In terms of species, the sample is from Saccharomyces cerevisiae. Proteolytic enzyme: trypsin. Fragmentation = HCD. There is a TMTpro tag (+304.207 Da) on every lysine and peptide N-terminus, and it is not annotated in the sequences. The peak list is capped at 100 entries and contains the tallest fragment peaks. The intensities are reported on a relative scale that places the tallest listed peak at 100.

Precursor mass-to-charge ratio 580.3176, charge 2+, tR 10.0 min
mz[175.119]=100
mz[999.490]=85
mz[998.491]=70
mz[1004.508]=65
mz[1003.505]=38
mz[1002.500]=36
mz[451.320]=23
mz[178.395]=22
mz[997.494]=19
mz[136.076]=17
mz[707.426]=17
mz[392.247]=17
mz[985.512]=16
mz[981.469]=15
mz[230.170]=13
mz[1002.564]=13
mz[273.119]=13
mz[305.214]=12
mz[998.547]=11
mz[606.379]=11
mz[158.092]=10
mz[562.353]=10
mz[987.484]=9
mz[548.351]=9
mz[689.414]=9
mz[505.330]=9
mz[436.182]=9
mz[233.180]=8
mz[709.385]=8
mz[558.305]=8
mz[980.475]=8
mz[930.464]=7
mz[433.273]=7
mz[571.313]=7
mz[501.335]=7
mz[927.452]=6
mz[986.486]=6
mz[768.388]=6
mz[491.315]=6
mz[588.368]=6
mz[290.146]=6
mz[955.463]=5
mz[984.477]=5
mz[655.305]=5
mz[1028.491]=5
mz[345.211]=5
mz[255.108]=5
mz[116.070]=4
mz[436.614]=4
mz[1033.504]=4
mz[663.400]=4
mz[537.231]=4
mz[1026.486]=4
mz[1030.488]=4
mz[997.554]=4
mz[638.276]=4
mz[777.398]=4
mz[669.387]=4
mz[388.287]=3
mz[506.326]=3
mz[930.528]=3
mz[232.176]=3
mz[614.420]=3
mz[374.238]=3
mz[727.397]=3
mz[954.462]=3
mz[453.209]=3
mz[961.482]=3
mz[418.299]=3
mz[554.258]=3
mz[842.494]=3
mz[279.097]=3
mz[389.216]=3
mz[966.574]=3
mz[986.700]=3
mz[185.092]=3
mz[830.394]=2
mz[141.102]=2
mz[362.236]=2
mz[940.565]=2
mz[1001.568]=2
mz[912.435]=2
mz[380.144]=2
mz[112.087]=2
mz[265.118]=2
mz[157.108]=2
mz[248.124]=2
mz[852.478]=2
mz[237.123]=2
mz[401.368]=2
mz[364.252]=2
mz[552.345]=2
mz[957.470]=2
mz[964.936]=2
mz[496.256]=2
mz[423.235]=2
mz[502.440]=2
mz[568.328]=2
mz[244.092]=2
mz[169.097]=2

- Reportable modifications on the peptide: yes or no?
  Negative.

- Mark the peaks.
  175.12 y1+ | 136.08 imm. Y | 707.43 b4+ | 392.25 b1+ | 985.51 b6+ | 273.12 y2-NH3+ | 305.21 cleaved tag | 606.38 b3+ | 158.09 y1-NH3+ | 689.41 b4-H2O+ | 505.33 b2+ | 436.18 y3-NH3+ | 571.31 parent-H2O++ | 768.39 y6+ | 588.37 b3-H2O+ | 290.15 y2+ | 655.31 y5+ | 537.23 y4-NH3+ | 638.28 y5-NH3+ | 453.21 y3+ | 554.26 y4+ | 380.14 int. TYD | 112.09 imm. R-NH3 | 157.11 y1-H2O+ | 852.48 b5-H2O+ | 364.25 a1+

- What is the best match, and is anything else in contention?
  SLTTYDR (high)

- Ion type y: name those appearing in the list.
  y1, y2, y3, y4, y5 and y6.

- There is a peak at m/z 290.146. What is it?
  The peak at m/z 290.146 is the ion y2+, which here means the last 2 residues (DR), charge 1+.

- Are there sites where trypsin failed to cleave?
  No missed sites.